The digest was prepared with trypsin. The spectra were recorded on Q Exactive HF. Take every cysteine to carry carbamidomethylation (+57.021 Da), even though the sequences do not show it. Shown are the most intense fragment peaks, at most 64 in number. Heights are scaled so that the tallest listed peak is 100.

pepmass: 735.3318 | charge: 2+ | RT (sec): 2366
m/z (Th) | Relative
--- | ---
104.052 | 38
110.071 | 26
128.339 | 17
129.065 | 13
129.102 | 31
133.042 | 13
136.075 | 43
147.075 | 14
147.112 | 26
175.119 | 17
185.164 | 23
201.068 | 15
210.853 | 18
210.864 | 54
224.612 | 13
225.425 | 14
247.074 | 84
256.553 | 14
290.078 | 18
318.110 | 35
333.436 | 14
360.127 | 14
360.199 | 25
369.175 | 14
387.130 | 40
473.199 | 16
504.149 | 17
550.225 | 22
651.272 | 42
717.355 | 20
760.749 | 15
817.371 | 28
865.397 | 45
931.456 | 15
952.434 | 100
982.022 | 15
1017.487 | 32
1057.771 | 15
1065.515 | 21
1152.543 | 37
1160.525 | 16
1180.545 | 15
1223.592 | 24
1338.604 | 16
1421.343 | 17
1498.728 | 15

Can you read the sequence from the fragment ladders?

The precursor is at m/z 735.3318, its charge is 2+, and its neutral mass is 1468.649 Da.

The y ladder begins at 19.018 (water plus a proton) and is read from the C-terminus:
y1 147.112: +128.094 = K
y(n) 550.225: +403.113 = unidentified residues
y(n) 651.272: +101.047 = T
y(n) 865.397: +214.125 = perhaps L/I + T (order unknown)
y(n) 952.434: +87.037 = S
y(n) 1065.515: +113.081 = L/I
y(n) 1152.543: +87.028 = S
y(n) 1223.592: +71.049 = A
y(n) 1338.604: +115.012 = D
Step from the last y ion to MH+: 131.05 = M

b ions, from the N-terminus, starting at a proton (1.007):
b2 247.074: +246.067 = perhaps D + M (order unknown)
b3 318.110: +71.036 = A

Combined: MDASLS[214.125]T[403.113]K. These steps give only the mass of each gap. L stands for leucine or isoleucine, which have the same mass.

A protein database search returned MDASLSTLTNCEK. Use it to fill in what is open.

TL accounts for the 214.125 gap (calc. 214.132).
NC[Carbamidomethyl]E accounts for the 403.113 gap (calc. 403.116).
Peptide mass: 1468.654 Da (calculated).

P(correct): 99%
Assignments: y1 at 147.11 | y4 at 550.23 | y5 at 651.27 | y7 at 865.40 | y8 at 952.43 | y9 at 1065.52 | y10 at 1152.54 | y11 at 1223.59 | y12 at 1338.60 | b2 at 247.07 | b3 at 318.11 | y1-H2O at 129.10 | b4-H2O at 387.13 | internal-CE at 290.08 | immonium M at 104.05 | immonium C(cam) at 133.04